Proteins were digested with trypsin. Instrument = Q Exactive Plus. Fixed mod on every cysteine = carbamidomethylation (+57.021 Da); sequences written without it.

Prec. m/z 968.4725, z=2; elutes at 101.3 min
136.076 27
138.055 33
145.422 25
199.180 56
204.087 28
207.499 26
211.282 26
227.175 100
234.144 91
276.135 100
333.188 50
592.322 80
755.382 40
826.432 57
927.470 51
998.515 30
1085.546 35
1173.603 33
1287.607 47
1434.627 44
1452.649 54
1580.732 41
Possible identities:
* LLFQM(ox)DSSATAYGSTISK (prob. 99%)
Molecular formula: C84H134N20O30S; Precursor mass error: +0.5 ppm; Explained intensity: 71%; Neutral mass: 1934.930 Da
What each peak is: {"immonium Y": 136.076, "a2": 199.180, "b2": 227.175, "y2": 234.144, "internal-FQ": 276.135, "y6": 592.322, "y7": 755.382, "y8": 826.432, "y9": 927.470, "y10": 998.515, "y11": 1085.546, "y13": 1287.607, "y14": 1434.627}